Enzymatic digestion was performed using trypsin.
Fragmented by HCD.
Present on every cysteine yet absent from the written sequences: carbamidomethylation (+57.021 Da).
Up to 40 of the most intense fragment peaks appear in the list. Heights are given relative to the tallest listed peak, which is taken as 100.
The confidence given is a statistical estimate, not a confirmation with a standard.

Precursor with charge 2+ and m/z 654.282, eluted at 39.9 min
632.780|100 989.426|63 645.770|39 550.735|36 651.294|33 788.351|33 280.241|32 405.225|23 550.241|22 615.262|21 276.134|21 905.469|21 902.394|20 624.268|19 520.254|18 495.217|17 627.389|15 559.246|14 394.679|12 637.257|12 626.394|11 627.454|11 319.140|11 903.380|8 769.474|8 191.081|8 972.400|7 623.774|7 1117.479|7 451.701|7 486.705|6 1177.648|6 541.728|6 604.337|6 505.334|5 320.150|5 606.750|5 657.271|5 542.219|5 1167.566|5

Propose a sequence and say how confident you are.
(carb)-FQSNHMDMVR (99%)

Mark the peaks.
y3 405.225 | y4 520.254 | y5 651.294 | y6 788.351 | y6++ 394.679 | y7 902.394 | y7++ 451.701 | y8 989.426 | y8++ 495.217 | y9 1117.479 | y9++ 559.246 | b1 191.081 | b2 319.140 | b5 657.271 | y8-NH3 972.400 | y8-NH3++ 486.705 | y9-H2O++ 550.241 | y9-NH3++ 550.735 | precursor-NH3++ 645.770

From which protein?
5-formyltetrahydrofolate cyclo-ligase (MTHFS, P49914), residues 85 to 94.